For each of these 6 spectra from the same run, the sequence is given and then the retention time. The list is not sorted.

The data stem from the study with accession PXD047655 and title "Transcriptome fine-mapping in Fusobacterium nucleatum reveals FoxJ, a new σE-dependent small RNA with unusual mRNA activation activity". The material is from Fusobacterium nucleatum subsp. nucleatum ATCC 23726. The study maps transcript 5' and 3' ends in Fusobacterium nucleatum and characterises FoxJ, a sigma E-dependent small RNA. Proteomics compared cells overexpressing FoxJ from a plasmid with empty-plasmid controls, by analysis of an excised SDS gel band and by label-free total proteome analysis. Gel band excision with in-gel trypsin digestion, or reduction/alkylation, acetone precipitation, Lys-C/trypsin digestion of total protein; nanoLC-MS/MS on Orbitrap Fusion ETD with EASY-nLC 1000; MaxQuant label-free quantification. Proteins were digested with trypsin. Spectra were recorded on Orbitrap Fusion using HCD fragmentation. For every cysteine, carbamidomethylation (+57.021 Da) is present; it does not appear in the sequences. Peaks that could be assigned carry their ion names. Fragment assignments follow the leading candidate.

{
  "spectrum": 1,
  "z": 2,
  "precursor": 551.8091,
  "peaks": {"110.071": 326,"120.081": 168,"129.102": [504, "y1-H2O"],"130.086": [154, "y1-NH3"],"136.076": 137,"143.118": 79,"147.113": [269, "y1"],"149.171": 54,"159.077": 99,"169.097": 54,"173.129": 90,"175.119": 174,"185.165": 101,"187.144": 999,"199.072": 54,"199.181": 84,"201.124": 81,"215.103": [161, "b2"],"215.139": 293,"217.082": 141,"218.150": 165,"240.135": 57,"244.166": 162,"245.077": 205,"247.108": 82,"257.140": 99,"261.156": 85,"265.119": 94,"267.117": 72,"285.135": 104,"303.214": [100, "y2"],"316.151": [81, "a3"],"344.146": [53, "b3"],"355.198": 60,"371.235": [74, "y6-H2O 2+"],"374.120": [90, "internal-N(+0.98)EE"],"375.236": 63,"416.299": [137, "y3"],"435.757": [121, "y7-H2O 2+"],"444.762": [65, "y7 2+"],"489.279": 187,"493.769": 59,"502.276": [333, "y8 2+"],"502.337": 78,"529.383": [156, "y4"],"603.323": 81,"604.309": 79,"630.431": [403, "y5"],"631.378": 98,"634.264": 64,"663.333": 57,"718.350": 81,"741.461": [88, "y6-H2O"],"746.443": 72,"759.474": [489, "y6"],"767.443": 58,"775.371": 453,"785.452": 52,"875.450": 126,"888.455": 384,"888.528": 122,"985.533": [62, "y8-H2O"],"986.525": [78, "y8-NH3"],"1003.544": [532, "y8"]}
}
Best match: VN(+0.98)EETLLRK
Match confidence: confident, 99%
Recorded at 52.0 min

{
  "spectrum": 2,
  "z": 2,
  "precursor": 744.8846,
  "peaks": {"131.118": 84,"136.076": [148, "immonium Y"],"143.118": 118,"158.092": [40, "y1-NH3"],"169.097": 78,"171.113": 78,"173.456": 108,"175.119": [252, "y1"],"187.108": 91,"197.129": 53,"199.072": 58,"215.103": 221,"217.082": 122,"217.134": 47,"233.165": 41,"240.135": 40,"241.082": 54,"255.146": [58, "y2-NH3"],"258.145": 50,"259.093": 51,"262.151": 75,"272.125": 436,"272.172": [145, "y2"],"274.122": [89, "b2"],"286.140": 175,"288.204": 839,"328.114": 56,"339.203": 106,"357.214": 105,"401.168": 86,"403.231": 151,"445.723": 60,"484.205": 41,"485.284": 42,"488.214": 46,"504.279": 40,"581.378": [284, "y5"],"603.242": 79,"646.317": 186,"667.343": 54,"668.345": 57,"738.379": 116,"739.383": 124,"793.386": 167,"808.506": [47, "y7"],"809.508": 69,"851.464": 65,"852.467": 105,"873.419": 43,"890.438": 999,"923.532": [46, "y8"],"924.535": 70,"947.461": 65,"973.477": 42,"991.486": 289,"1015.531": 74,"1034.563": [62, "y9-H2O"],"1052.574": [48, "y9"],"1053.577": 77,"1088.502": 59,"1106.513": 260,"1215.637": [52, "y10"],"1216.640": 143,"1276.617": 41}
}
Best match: LCYEN(+0.98)NIPVIPR
Match confidence: probable, 95%
Recorded at 86.1 min

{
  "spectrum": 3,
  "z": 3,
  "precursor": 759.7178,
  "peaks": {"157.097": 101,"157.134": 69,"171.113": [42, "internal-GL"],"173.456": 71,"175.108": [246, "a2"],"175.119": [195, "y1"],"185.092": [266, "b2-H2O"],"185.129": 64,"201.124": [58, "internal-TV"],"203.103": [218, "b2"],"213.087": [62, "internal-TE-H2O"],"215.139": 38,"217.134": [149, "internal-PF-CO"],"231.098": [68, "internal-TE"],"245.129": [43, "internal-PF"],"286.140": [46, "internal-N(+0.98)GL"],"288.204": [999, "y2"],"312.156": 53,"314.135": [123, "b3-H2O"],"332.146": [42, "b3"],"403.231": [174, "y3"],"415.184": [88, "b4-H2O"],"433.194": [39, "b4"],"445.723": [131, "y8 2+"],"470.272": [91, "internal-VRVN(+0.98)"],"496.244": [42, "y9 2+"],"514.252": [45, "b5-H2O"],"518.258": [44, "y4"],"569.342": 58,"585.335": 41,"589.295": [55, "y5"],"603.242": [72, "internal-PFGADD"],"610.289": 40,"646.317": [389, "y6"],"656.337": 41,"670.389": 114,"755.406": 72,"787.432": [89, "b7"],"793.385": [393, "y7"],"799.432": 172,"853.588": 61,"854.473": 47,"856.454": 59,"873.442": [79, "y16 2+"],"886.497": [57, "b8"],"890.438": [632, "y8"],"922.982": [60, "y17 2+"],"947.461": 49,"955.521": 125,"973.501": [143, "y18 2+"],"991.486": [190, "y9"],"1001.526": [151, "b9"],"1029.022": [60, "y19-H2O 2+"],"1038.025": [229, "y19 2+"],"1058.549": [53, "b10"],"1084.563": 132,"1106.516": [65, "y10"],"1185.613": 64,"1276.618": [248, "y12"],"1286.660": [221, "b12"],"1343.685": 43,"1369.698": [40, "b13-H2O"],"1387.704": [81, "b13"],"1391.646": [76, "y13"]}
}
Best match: TTETVVRVN(+0.98)GLDTPFGADDIR
Match confidence: confident, 99%
Recorded at 88.7 min

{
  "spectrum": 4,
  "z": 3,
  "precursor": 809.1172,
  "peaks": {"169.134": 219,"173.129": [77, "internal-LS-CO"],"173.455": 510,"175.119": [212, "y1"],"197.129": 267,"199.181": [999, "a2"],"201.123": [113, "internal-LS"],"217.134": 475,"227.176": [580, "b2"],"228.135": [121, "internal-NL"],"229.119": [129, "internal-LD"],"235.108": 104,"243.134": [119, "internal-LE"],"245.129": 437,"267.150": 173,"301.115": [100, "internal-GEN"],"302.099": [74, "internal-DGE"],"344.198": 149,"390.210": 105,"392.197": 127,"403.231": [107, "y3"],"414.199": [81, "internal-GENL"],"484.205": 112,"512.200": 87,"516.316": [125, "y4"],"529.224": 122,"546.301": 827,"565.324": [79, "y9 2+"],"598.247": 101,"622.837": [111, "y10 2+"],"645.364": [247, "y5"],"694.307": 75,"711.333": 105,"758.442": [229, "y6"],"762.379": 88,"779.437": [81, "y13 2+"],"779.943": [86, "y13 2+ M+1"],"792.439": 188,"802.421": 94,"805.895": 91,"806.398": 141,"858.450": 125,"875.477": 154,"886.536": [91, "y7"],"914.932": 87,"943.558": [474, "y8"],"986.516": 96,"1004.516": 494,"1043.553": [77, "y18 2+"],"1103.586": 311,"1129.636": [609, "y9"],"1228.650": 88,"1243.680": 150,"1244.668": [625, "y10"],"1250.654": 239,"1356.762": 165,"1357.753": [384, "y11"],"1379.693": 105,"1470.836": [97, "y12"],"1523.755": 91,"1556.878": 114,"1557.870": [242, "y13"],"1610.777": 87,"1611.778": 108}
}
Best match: ILLDGENLSIIN(+0.98)WGKLEIVER
Match confidence: confident, 99%
Recorded at 125.3 min

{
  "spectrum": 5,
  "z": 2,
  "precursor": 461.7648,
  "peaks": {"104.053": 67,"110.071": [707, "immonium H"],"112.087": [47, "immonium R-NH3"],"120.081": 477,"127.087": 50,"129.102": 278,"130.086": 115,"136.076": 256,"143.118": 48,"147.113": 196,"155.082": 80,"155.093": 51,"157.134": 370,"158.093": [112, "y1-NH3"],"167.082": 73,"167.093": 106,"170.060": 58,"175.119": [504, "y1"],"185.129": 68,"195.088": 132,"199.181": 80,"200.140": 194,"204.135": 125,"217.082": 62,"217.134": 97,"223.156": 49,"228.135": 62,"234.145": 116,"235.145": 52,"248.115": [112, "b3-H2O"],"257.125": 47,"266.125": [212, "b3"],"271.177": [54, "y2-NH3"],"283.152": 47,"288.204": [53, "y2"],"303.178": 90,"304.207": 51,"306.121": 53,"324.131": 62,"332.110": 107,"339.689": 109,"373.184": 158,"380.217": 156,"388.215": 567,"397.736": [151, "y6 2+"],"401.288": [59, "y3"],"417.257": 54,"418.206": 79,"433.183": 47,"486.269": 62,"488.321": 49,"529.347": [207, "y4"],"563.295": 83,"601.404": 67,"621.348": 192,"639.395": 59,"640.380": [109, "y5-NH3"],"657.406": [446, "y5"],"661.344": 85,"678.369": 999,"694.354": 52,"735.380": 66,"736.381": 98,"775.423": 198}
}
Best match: AGHQQLLR
Match confidence: confident, 99%
Recorded at 47.4 min

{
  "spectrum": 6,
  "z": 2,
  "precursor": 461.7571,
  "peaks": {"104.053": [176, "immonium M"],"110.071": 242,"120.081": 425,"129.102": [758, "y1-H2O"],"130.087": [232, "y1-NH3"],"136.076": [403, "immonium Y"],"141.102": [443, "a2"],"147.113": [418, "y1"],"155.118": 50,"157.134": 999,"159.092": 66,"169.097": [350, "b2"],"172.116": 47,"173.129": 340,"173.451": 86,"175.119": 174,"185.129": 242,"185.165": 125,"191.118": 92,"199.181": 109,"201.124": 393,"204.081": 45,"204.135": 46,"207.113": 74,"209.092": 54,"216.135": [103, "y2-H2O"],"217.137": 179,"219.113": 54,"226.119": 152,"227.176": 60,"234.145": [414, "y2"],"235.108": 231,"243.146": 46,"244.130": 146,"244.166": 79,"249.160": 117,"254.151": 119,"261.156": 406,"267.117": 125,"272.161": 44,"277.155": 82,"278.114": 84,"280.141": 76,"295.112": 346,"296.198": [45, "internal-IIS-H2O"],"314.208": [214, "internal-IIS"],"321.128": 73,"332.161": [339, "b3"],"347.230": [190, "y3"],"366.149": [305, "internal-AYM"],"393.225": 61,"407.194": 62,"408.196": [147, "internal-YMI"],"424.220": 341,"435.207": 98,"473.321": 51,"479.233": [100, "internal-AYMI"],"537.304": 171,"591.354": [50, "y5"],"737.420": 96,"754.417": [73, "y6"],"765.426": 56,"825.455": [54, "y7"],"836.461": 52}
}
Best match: PAYMIISK
Match confidence: confident, 99%
Recorded at 66.3 min